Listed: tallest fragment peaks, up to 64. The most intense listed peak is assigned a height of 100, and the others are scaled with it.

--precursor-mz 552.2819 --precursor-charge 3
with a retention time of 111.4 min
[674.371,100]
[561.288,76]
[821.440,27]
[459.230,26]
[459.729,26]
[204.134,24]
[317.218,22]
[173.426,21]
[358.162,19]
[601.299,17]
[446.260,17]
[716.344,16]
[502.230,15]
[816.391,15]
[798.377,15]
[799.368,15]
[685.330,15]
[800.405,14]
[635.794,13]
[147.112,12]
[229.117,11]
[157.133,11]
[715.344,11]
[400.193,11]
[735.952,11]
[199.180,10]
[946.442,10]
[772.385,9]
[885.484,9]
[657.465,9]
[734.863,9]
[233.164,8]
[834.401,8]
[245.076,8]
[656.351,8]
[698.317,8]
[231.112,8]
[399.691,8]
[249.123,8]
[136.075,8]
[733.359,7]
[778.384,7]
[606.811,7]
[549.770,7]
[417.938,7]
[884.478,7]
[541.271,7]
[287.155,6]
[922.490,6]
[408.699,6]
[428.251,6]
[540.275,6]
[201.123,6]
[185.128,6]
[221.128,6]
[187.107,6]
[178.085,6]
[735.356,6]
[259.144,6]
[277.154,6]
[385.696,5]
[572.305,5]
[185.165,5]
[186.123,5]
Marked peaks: {"y(1) +K": 147.112, "y(2) +G": 204.134, "y(3) +I": 317.218, "y(4) +E": 446.260, "y(5) +D": 561.288, "y(6) +I": 674.371, "y(7) +F": 821.440, "y(8) +T": 922.490, "b(6)": 733.359, "b(7) +T": 834.401, "y(2)-H2O": 186.123, "y(2)-NH3": 187.107, "y(4)-H2O": 428.251, "b(4)-H2O": 502.230, "b(5)-H2O": 601.299, "b(6)-H2O": 715.344, "b(7)-H2O": 816.391, "b(7)-H2O^2+": 408.699, "a(2)": 249.123, "internal ID-CO": 201.123, "internal ID": 229.117, "internal DE": 245.076, "internal IDE": 358.162}
Best hit: EFKDVNTFIDEIGK 99%
Mods: none | Elemental formula: C75H115N17O25 | Monoisotopic mass: 1653.8250 Da | Precursor mass error: -0.7 ppm | Explained intensity: 52% | Bond coverage: 8 of 13 | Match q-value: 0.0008 | Precursor neutral mass: 1653.824 Da | Order not fixed by the main ion series: E1-N6

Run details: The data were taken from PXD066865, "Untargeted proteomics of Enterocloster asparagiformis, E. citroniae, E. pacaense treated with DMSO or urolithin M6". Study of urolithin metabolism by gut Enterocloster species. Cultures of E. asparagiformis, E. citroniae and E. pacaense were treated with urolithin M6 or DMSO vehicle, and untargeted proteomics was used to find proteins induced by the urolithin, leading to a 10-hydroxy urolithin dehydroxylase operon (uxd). Recorded for this sample: material: cell lysate; treatment: vehicle (DMSO); time: 4 h. Proteins were digested with trypsin. Instrument used: Orbitrap Fusion.